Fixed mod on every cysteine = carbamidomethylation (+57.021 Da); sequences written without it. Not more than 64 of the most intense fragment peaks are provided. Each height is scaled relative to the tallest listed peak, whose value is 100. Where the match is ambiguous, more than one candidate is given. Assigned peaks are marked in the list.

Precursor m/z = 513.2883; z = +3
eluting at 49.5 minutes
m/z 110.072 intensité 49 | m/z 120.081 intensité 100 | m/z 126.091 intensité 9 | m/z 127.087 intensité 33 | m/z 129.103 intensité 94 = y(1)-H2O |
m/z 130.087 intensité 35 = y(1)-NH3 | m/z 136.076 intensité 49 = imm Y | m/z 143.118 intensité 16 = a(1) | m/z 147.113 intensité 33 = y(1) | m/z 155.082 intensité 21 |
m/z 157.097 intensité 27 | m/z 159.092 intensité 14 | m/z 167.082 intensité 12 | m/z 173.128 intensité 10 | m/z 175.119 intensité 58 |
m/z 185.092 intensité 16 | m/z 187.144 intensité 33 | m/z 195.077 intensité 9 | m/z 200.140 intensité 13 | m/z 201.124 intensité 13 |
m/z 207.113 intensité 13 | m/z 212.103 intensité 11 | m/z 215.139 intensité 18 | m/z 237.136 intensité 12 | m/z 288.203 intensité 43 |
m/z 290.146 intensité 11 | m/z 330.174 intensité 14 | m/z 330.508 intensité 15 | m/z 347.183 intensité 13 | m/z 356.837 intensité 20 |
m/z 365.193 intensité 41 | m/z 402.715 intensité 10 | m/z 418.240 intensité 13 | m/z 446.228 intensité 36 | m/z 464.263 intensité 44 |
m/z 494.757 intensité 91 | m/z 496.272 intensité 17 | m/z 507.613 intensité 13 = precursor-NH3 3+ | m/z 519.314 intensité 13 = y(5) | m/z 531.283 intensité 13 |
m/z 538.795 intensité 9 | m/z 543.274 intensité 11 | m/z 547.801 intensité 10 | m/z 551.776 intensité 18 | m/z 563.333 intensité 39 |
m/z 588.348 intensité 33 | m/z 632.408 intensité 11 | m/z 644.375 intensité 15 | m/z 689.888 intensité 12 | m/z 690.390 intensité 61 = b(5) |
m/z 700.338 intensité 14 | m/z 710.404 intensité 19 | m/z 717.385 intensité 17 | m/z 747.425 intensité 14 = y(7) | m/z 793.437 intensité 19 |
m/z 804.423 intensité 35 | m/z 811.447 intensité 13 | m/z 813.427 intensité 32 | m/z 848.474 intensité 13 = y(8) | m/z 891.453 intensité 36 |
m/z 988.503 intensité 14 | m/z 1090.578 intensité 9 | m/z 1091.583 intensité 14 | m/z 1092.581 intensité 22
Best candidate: [Acetyl]-KDYLKTDISTALK - 25%
Measured neutral mass: 1536.843 Da

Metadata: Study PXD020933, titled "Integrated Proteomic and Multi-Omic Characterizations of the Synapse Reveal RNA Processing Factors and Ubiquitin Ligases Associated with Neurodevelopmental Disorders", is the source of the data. Organisms in this study: Homo sapiens and Mus musculus. Sample conditions: strain: hiPSC-derived induced neurons; material: induced neurons; time: 3 weeks; extract: postsynaptic density fraction. Proteins were cut into peptides with trypsin. Fragment spectra were generated by HCD and measured on Q Exactive.